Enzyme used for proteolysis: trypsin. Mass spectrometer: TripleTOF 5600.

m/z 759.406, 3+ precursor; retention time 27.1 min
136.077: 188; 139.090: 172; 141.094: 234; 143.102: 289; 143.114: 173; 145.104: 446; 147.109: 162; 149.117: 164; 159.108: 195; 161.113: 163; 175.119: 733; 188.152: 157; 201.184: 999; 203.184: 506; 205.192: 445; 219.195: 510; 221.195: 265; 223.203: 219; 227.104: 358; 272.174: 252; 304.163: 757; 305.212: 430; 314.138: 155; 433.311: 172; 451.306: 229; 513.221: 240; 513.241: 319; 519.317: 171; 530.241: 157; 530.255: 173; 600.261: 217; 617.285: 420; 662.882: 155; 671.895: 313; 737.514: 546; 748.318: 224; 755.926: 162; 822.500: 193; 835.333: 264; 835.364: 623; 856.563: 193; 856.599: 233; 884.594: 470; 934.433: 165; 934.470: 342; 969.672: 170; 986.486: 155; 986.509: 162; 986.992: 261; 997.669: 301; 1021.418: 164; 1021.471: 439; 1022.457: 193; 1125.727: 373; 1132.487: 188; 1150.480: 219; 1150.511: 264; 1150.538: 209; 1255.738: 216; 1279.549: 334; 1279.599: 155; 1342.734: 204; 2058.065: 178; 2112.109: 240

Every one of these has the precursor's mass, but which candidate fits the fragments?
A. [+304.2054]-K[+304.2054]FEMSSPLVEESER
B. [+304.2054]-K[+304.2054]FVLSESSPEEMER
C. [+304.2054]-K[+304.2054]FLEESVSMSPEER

Choice C, [+304.2054]-K[+304.2054]FLEESVSMSPEER.

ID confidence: very strong, 99%
What each peak is: {"304.163": "y2", "175.119": "y1", "835.364": "y7", "737.514": "b1", "884.594": "b2", "1021.471": "y9", "305.212": "intact tag", "617.285": "y5", "1279.549": "y11", "671.895": "b6^2", "997.669": "b3", "1150.511": "y10", "856.599": "a2", "600.261": "y5-NH3", "1255.738": "b5", "1132.487": "y10-H2O", "530.255": "y4", "969.672": "a3", "934.433": "y8", "662.882": "b6-H2O^2"}